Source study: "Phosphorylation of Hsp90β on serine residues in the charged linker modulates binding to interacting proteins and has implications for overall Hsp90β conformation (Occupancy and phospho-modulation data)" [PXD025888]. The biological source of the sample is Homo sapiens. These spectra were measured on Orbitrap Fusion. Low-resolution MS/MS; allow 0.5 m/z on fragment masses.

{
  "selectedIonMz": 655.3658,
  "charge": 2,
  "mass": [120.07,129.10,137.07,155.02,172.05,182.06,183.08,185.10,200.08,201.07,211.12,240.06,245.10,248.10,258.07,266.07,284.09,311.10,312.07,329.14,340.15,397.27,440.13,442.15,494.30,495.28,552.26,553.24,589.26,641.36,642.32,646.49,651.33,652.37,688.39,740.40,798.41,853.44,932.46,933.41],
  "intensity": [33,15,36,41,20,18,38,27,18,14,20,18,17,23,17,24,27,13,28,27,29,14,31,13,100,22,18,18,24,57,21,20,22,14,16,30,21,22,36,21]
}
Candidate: QAEQLVFPLEK[+8.0142]
Probability correct: 0.99
Next best: none close
Chemical formula: C54[13C]6H96N12[15N]2O18 | Share of listed intensity explained: 70% | Protein: U3 small nucleolar RNA-associated protein 14 homolog A (UTP14A, Q9BVJ6) | Position in protein: 153-163 | Organism: Homo sapiens | Measured neutral mass: 1308.717 Da | Residues the ladder does not order: Q1-A2
Explained peaks: 155.02 is y1; 284.09 is y2; 397.27 is y3; 494.30 is y4; 641.36 is y5; 740.40 is y6; 853.44 is y7; 200.08 is b2; 329.14 is b3; 137.07 is y1-H2O; 266.07 is y2-H2O; 182.06 is b2-H2O; 183.08 is b2-NH3; 311.10 is b3-H2O; 312.07 is b3-NH3; 440.13 is b4-NH3; 552.26 is b5-H2O; 553.24 is b5-NH3; 651.33 is b6-H2O; 798.41 is b7-H2O; 172.05 is a2; 646.49 is precursor-H2O²⁺; 120.07 is imm F; 495.28 is y4 isotope; 642.32 is y5 isotope